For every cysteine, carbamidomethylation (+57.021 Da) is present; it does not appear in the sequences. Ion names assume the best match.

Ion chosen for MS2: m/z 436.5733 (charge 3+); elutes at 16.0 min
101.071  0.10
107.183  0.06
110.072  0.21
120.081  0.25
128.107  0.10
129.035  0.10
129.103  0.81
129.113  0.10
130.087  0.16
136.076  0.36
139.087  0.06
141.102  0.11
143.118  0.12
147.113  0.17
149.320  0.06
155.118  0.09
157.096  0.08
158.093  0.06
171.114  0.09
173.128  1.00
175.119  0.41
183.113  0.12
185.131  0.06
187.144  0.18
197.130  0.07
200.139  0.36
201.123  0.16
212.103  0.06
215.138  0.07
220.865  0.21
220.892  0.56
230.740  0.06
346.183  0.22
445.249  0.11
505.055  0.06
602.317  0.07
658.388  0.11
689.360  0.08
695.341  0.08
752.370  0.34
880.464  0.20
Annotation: 175.119 -> y1+, 346.183 -> y3+, 445.249 -> y4+, 695.341 -> y6+, 752.370 -> y7+, 880.464 -> y8+, 201.123 -> b2+, 158.093 -> y1-NH3+, 183.113 -> b2-H2O+, 173.128 -> a2+, 129.103 -> internal-VG-CO, 157.096 -> internal-VG, 129.113 -> immonium R, 136.076 -> immonium Y
Candidate peptides:
  SINIKGSYVGNR (99%)
PTMs: none; Molecular formula: C56H94N18O18; Error: -1.0 ppm; Intensity explained: 53%; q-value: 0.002; Protein's organism: Saccharomyces cerevisiae; Measured neutral mass: 1306.698 Da; Order not shown by the fragments: S1-I2, N3-I4, S7-Y8, G10-N11

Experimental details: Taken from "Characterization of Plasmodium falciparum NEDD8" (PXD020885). This sample is of Saccharomyces cerevisiae origin. Proteins were subjected to digestion with trypsin. Recorded with HCD fragmentation (instrument: Q Exactive HF).